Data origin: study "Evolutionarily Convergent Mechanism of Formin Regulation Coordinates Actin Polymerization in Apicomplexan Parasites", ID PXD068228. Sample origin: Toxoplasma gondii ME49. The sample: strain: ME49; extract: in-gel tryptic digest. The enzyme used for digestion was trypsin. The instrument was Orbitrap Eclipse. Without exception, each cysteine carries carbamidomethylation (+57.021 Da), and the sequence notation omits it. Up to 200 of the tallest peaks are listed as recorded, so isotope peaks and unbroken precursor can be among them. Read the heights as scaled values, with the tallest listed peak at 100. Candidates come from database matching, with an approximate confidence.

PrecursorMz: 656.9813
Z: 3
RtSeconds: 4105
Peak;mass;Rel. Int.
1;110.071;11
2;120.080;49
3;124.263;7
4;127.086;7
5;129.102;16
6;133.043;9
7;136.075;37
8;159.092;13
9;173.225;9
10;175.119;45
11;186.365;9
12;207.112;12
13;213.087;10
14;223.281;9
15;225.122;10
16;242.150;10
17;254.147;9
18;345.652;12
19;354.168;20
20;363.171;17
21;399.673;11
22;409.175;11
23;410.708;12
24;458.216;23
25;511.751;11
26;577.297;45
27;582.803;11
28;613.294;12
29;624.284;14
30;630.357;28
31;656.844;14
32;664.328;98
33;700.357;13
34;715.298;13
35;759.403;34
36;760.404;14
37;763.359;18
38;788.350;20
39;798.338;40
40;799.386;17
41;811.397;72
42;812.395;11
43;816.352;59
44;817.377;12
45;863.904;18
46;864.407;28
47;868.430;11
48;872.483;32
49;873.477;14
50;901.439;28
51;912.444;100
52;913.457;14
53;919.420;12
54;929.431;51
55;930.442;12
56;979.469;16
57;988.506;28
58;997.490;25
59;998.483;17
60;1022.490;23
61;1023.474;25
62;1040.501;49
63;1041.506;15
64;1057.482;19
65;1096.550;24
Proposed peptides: {"WRDPCTLQTFSSSLDR": "99%"}
Molecular formula: C84H129N25O28S | Explained intensity: 58% | Cleavages seen: 9 of 15 | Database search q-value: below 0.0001 | Protein: AP2 domain transcription factor AP2X-1 (AP2X1, S8G6D4) | Protein's organism: Toxoplasma gondii | Observed mass: 1967.922 Da
Matched peaks:
- 120.080: imm F
- 133.043: imm C(cam)
- 159.092: imm W
- 175.119: y1
- 213.087: internal-DP
- 242.150: internal-LQ
- 399.673: b6-H2O++
- 409.175: internal-FSSS
- 458.216: b3
- 511.751: y9-H2O++
- 577.297: y5
- 664.328: y6
- 715.298: b5
- 788.350: a6
- 798.338: b6-H2O
- 811.397: y7
- 812.395: y7 isotope
- 816.352: b6
- 901.439: a7
- 912.444: y8
- 929.431: b7
- 930.442: b7 isotope
- 1022.490: y9-H2O
- 1023.474: y9-NH3
- 1040.501: y9
- 1041.506: y9 isotope
- 1057.482: b8